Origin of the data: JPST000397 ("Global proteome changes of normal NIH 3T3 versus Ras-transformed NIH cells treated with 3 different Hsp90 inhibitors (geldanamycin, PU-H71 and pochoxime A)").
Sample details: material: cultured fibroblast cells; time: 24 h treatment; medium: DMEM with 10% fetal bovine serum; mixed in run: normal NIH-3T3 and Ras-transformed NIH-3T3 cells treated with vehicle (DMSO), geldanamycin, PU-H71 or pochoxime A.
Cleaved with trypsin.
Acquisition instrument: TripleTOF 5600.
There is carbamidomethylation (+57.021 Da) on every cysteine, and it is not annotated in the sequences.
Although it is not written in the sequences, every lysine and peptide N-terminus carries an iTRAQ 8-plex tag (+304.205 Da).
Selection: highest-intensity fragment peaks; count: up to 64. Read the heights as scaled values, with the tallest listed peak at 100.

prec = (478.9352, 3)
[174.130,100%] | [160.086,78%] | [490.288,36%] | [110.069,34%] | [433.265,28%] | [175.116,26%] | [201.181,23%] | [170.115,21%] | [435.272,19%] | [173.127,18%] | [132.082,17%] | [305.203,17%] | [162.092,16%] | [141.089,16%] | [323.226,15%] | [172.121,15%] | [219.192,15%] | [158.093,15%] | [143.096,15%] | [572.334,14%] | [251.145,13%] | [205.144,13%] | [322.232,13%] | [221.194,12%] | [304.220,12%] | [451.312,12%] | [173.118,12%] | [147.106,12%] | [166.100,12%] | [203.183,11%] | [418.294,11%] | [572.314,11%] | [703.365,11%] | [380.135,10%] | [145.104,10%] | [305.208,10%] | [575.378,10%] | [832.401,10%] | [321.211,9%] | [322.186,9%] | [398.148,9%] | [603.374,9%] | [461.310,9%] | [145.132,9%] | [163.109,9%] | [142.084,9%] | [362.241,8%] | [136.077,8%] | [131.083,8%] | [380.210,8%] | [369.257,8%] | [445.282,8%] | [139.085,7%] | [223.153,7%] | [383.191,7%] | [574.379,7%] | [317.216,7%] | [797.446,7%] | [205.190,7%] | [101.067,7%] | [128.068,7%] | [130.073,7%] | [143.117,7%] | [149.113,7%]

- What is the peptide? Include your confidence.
  1. QGIEMHLFR - 0.90

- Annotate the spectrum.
  110.069 imm(H)
158.093 y1-17
175.116 y1
305.208 cleaved tag
322.186 y2
380.135 internal EMH-18
398.148 internal EMH
433.265 b1
435.272 y3
490.288 b2
572.334 y4
575.378 a3
603.374 b3
703.365 y5
832.401 y6

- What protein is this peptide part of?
  Beta-2-syntrophin (Sntb2, Q61235), residues 390 to 398.